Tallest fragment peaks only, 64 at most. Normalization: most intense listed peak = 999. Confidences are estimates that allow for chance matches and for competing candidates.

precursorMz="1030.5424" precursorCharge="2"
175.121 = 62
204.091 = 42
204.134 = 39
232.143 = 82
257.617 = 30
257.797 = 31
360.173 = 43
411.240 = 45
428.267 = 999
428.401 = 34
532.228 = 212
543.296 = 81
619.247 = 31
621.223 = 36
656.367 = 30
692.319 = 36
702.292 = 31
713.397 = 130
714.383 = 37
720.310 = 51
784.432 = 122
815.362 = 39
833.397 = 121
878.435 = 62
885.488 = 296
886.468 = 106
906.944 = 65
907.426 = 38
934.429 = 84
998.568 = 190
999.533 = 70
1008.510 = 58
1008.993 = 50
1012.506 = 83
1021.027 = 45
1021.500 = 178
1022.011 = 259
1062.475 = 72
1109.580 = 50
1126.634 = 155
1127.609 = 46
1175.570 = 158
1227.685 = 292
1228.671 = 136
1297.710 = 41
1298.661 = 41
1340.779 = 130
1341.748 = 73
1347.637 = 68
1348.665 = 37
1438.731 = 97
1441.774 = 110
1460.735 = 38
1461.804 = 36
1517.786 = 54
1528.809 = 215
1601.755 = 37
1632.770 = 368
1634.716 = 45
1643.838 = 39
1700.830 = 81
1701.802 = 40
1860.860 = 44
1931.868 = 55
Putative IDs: {"KAC[Carbamidomethyl]GDSTLTQITAGLDPVGR": "99%"}
Formula: C85H146N26O31S; Calculated mass: 2059.0368 Da; Precursor error: +16.2 ppm; Backbone bonds with an ion: 16 of 19; Taxon: Homo sapiens
Fragment matches:
175.121: y(1)
232.143: y(2)
428.267: y(4)
543.296: y(5)
656.367: y(6)
713.397: y(7)
784.432: y(8)
885.488: y(9)
998.568: y(10)
1126.634: y(11)
1227.685: y(12)
1340.779: y(13)
1441.774: y(14)
1528.809: y(15)
1643.838: y(16)
360.173: b(3)
532.228: b(5)
619.247: b(6)
720.310: b(7)
833.397: b(8)
934.429: b(9)
1062.475: b(10)
1175.570: b(11)
1347.637: b(13)
1517.786: b(15)
1632.770: b(16)
411.240: y(4)-NH3
1109.580: y(11)-NH3
702.292: b(7)-H2O
815.362: b(8)-H2O
1022.011: p-NH3 2+

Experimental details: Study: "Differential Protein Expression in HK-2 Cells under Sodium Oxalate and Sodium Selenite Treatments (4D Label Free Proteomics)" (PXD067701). The sample comes from Homo sapiens. The sample: strain: HK-2; material: cells; treatment: sodium oxalate. Proteins were subjected to digestion with trypsin. Spectra were recorded on Q Exactive using HCD fragmentation.